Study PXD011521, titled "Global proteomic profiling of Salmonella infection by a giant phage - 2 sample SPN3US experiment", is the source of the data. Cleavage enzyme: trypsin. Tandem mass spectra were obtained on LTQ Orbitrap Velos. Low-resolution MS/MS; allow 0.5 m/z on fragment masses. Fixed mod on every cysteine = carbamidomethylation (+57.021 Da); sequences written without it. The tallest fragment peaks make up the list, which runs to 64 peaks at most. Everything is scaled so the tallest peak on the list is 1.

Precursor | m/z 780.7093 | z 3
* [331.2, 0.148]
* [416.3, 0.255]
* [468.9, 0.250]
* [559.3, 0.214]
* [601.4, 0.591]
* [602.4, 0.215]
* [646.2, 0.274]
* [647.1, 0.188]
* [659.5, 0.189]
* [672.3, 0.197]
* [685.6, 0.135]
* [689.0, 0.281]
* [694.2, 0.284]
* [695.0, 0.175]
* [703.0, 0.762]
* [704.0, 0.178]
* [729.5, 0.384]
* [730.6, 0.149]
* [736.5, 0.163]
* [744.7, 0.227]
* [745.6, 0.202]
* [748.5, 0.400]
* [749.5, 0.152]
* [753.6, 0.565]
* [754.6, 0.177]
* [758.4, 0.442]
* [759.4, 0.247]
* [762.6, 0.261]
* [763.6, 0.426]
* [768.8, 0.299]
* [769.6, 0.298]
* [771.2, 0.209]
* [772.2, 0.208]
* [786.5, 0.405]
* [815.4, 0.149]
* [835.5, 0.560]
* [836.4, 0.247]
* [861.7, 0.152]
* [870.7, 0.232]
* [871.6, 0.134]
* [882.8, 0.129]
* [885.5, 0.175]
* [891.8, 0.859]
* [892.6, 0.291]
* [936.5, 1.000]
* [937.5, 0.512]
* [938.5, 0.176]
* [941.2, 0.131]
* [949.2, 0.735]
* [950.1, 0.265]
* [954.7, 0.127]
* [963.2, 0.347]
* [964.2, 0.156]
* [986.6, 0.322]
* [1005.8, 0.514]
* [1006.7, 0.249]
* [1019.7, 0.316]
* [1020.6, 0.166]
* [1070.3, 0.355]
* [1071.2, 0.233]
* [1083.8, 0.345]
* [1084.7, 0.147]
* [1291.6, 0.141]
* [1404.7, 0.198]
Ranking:
1. SNELDPVNHGDLITSM[+15.9949]GQLQR, probability 99%
Mods: oxidation on M16; Formula: C96H158N30O36S; Monoisotopic mass: 2339.1176 Da; Error: -4.9 ppm; Bond coverage: 13 of 20; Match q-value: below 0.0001
Interpreted peaks:
- 936.5: y8
- 891.8: y16++
- 703.0: b13++
- 949.2: y17++
- 601.4: y5
- 753.6: b14++
- 835.5: y7
- 1005.8: y18++
- 937.5: y8 iso1
- 748.5: y6
- 1070.3: y19++
- 963.2: b18++
- 1083.8: b20++
- 1019.7: b19++
- 694.2: b13-H2O++
- 646.2: b12++
- 416.3: y3
- 468.9: y8++
- 836.4: y7 iso1
- 870.7: b16++
- 602.4: y5 iso1
- 559.3: b5
- 1404.7: b13
- 736.5: y13++
- 749.5: y6 iso1
- 861.7: b16-H2O++
- 331.2: b3
- 1291.6: b12